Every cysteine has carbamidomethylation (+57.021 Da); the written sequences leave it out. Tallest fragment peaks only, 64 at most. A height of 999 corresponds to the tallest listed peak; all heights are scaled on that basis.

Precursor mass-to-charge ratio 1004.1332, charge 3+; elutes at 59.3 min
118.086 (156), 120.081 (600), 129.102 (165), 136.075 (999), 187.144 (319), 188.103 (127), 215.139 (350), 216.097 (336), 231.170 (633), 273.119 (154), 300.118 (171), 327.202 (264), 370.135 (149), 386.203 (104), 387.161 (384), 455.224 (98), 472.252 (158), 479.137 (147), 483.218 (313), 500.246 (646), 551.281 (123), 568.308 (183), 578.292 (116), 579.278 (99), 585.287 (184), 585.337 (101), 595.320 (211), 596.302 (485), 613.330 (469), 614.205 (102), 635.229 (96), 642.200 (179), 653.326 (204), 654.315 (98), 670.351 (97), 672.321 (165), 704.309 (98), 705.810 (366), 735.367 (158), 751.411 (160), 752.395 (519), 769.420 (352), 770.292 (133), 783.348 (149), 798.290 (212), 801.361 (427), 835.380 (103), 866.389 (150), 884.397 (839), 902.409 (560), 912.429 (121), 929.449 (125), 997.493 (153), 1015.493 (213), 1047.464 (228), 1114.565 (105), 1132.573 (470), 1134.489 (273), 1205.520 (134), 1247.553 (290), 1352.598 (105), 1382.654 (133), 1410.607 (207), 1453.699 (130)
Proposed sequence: NTGNLLGVCGM[+15.9949]NYFASYPTKEESETLV (99%)
Modified residues: oxidation on M11
Chemical formula: C130H200N32O46S2
Calculated mass: 3009.3736 Da
Share of listed intensity explained: 64%
Bond coverage: 15 of 26
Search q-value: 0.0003
Neutral mass: 3009.378 Da
Order not fixed by the main ion series: N1-T2, G10-N12, S16-Y17, P18-T25
What each peak is: {"y1": 118.086, "immonium F": 120.081, "immonium Y": 136.075, "internal TL-CO": 187.144, "a2": 188.103, "internal TL": 215.139, "b2": 216.097, "y2": 231.170, "b3": 273.119, "internal PTK": 327.202, "b4-NH3": 370.135, "internal TGNL": 386.203, "b4": 387.161, "a5": 472.252, "internal CGM[+15.9949]N": 479.137, "b5-NH3": 483.218, "b5": 500.246, "internal PTKEE": 585.287, "a6": 585.337, "b6-H2O": 595.320, "b6-NH3": 596.302, "b6": 613.330, "b7-NH3": 653.326, "b7": 670.351, "internal PTKEES": 672.321, "b8-H2O": 751.411, "b8-NH3": 752.395, "b8": 769.420, "b9-NH3": 912.429, "b9": 929.449, "y10-H2O": 1114.565, "y10": 1132.573, "b12": 1247.553, "y12": 1382.654, "b13": 1410.607, "y13": 1453.699}

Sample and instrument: The protease here was trypsin. Spectra from Orbitrap Exploris 480, fragmentation method HCD.